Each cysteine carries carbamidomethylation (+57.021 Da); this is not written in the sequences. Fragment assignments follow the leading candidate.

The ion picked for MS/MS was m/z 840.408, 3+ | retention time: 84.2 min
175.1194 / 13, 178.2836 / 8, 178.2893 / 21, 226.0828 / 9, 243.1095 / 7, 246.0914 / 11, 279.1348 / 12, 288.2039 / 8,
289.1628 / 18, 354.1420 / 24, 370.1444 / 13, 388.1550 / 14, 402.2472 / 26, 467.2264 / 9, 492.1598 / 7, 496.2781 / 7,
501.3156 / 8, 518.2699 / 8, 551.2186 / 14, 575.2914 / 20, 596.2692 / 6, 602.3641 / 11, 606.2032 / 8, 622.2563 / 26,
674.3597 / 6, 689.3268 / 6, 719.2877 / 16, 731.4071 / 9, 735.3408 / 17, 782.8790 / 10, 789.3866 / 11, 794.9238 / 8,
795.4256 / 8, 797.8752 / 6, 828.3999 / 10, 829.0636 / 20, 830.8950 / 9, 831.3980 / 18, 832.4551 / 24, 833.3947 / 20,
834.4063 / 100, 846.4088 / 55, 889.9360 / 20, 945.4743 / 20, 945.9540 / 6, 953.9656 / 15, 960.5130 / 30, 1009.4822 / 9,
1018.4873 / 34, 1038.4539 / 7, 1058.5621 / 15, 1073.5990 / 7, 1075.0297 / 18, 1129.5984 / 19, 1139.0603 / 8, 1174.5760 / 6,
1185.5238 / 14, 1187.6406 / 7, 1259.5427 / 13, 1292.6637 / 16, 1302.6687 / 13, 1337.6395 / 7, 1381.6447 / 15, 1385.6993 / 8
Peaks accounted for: 689.3268: y(5)+, 1174.5760: y(9)+, 1337.6395: y(10)+, 797.8752: y(12)++, 833.3947: y(13)++, 889.9360: y(14)++, 953.9656: y(15)++, 1018.4873: y(16)++, 1075.0297: y(17)++, 1139.0603: y(18)++, 243.1095: b(2)+, 1009.4822: y(16)-H2O++, 226.0828: b(2)-NH3+, 354.1420: b(3)-NH3+, 467.2264: b(4)-NH3+, 596.2692: b(5)-NH3+, 834.4063: parent-H2O+++
Best hit: QNQLEQLAEQYDELKHEFEK
How sure: near certain
Mods: none
Elemental formula: C110H167N29O39
Calculated monoisotopic mass: 2518.1976 Da
Protein's organism: Escherichia coli

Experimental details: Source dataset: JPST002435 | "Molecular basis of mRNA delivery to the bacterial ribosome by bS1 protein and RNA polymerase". The sample derives from Escherichia coli. Conditions of this sample: fraction: peptide SEC fraction 10. Proteins were subjected to digestion with trypsin. Run on Orbitrap Fusion Lumos, fragmented with HCD.